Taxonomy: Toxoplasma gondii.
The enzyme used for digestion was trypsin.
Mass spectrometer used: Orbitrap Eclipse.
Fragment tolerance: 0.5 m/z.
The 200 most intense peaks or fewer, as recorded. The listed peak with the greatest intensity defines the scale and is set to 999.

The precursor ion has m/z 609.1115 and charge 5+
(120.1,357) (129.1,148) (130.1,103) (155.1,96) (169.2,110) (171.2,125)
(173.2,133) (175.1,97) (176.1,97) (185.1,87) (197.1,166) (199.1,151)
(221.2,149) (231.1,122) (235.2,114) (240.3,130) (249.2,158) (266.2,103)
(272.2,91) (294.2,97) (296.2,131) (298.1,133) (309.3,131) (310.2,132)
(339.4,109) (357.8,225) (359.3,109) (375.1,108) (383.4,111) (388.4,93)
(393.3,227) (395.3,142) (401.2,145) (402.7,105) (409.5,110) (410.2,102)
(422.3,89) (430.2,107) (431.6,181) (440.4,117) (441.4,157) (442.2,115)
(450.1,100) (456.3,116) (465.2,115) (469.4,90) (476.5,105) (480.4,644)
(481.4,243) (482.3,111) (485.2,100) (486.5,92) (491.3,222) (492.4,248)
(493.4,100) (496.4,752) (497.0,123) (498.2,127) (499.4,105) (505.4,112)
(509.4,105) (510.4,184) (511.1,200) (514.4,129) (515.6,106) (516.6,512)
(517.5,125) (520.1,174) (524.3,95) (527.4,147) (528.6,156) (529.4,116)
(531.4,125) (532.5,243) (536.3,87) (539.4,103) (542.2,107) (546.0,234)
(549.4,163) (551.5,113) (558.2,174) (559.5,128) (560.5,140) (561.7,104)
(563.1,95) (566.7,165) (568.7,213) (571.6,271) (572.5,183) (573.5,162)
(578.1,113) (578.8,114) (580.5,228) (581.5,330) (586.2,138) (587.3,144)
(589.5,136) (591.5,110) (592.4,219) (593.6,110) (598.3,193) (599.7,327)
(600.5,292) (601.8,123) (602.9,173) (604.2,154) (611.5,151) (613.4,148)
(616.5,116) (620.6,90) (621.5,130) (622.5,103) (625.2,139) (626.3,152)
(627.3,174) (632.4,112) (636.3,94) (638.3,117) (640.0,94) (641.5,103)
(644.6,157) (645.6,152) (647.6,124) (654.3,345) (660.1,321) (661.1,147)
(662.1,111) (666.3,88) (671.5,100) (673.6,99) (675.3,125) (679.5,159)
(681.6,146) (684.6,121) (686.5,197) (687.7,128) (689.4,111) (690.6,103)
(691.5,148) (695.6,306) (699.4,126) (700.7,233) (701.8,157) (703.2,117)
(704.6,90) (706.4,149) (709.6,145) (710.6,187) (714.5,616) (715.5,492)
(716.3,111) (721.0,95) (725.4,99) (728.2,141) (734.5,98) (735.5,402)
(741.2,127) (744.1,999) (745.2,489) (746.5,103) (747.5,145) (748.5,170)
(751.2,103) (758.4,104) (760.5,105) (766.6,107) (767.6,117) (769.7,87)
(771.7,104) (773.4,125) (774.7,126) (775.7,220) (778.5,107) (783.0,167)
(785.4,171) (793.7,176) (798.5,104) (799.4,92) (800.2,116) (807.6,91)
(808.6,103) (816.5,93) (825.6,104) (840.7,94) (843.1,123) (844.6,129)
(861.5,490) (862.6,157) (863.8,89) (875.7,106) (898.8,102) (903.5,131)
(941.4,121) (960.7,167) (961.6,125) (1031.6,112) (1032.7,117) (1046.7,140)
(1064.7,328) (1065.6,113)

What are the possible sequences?
FTTAGAQGSENPPVVVPTEQAVFPHPHAR
Confidence in the match: 0.99

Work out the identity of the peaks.
y1 = 175.1; y3 = 383.4; y4 = 480.4; y6 = 714.5; y7 = 861.5; y8 = 960.7; y9 = 1031.6; y9²⁺ = 516.6; y12²⁺ = 695.6; y13²⁺ = 744.1; y18³⁺ = 660.1; b2 = 249.2; b6 = 549.4; b8 = 734.5; b11 = 1064.7; b12²⁺ = 581.5; imm. F = 120.1; y4 isotope = 481.4; y7 isotope = 862.6; y8 isotope = 961.6; b11 isotope = 1065.6

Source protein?
Uncharacterized protein (TGME49_225020, S8G5Q1), residues 347 to 375.

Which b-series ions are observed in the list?
b2, b6, b8, b11 and b12.

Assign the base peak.
m/z 744.1 is identified as y13²⁺, representing the last 13 residues (PTEQAVFPHPHAR), charge 2+.

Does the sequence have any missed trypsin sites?
Missed cleavages: none.